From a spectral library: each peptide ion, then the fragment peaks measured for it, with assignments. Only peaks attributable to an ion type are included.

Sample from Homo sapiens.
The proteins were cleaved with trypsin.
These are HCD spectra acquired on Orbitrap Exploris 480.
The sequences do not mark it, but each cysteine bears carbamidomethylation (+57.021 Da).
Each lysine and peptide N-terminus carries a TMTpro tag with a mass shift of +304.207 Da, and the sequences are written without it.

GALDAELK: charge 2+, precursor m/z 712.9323
305.214	49	cleaved tag
362.235	23	b1
433.272	37	b2
451.319	100	y1
546.356	25	b3
564.403	43	y2
661.383	96	b4
693.446	24	y3
732.421	34	b5
764.483	75	y4
861.462	86	b6
879.509	21	y5
974.547	53	b7
992.593	15	y6
Assignment confidence: 0.99

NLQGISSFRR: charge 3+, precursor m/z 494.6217
112.087	20	immonium R-NH3
120.081	29	immonium F
158.092	10	y1-NH3
175.119	99	y1
305.214	39	cleaved tag
419.257	100	b1
504.346	18	a2
532.340	38	b2
548.293	16	y4-NH3
635.325	45	y5-NH3
652.351	24	y5
660.399	18	b3
717.421	42	b4
805.430	48	y7-NH3
822.457	16	y7
933.488	19	y8-NH3
1046.572	13	y9-NH3
Assignment confidence: 0.99